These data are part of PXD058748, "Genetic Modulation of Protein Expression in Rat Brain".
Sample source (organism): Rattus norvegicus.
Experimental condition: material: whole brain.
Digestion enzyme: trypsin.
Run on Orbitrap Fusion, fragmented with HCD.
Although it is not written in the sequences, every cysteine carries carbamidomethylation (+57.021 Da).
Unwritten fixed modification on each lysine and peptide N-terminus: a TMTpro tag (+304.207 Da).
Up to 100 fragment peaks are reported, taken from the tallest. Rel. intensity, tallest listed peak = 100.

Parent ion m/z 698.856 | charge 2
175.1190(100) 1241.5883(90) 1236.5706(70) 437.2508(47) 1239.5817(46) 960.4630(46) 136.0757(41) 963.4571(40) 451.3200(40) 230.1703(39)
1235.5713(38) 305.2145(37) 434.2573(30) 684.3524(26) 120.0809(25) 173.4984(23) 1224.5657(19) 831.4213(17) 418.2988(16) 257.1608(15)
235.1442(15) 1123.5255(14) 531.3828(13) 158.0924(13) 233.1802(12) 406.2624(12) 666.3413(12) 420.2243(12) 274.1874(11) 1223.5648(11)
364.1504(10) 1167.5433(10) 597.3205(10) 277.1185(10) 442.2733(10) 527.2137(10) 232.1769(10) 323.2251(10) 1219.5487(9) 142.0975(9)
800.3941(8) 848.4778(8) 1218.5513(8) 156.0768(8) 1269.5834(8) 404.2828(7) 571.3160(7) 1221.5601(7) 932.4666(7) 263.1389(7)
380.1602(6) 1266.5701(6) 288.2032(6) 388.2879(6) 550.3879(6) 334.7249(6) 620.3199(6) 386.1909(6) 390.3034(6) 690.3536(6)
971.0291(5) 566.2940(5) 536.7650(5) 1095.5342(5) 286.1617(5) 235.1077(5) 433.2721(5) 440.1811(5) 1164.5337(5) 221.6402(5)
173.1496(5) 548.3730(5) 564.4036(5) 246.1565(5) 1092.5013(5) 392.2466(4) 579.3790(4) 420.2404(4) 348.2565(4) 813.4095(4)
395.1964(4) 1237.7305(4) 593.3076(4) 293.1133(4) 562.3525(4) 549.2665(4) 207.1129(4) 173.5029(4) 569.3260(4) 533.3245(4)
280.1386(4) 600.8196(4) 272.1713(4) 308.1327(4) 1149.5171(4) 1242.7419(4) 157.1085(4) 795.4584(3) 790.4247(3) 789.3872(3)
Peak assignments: {"Imm-F": 120.0809, "Imm-Y": 136.0757, "y(1)-H2O": 157.1085, "y(1)-NH3": 158.0924, "y(1)": 175.1190, "y(2)-NH3": 257.1608, "y(2)": 274.1874, "tag ion": 305.2145, "internal-SFE": 364.1504, "a(1)": 406.2624, "y(3)-NH3": 420.2243, "b(1)": 434.2573, "y(3)": 437.2508, "internal-FEY": 440.1811, "internal-YSFE": 527.2137, "y(4)-NH3": 549.2665, "y(4)": 566.2940, "a(2)": 569.3260, "b(2)": 597.3205, "b(3)-H2O": 666.3413, "b(3)": 684.3524, "y(6)": 800.3941, "b(4)-H2O": 813.4095, "b(4)": 831.4213, "a(5)": 932.4666, "b(5)": 960.4630, "y(7)": 963.4571, "a(6)": 1095.5342, "b(6)": 1123.5255}
Assignment: EYSFEYVR (confidence 99%)
PTMs: only the fixed ones | Elemental formula: C59[13C]7H94N12[15N]2O19 | Calculated mass: 1395.6995 Da | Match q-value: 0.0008 | Protein: Volume-regulated anion channel subunit LRRC8C (Lrrc8c, Q498T9) | Taxon: Rattus norvegicus